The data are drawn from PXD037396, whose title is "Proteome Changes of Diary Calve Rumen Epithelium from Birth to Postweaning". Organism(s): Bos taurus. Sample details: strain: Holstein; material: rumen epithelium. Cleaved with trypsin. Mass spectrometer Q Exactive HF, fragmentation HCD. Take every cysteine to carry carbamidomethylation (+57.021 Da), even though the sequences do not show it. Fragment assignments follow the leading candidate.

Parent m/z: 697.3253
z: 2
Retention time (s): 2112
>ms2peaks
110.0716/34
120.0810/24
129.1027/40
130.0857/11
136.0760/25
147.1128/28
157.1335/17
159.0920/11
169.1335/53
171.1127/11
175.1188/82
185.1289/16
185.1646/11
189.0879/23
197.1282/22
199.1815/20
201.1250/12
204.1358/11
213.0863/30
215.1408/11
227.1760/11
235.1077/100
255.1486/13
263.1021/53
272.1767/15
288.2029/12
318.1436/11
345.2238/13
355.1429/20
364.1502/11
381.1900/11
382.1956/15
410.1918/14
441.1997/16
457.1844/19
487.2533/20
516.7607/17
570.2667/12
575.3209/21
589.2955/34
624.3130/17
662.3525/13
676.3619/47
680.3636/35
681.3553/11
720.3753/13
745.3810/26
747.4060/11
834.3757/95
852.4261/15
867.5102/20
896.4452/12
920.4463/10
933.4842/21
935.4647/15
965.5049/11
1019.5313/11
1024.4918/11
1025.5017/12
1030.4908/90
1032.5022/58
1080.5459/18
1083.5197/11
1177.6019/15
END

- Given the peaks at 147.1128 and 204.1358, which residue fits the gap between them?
  Difference 57.0230, in line with glycine (G) (residue mass 57.0215).

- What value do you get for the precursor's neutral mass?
  It is 1392.636 Da, since (m/z − 1.00728) × 2 gives that value.

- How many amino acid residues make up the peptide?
  13 residues long.

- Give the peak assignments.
  110.0716 = imm H, 129.1027 = y1-H2O+, 130.0857 = y1-NH3+, 147.1128 = y1+, 189.0879 = a2+, 204.1358 = y2+, 487.2533 = y5+, 589.2955 = y11++, 624.3130 = y6+, 720.3753 = y7-NH3+, 852.4261 = y8+, 965.5049 = y9+, 1080.5459 = y10+, 1177.6019 = y11+

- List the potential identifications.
  DTPDIDIHGPEGK, strong

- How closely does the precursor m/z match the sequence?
  We calculate m/z 697.3333, so the error is -11.5 ppm.

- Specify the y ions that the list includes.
  y1, y2, y5, y6, y8, y9, y10 and y11.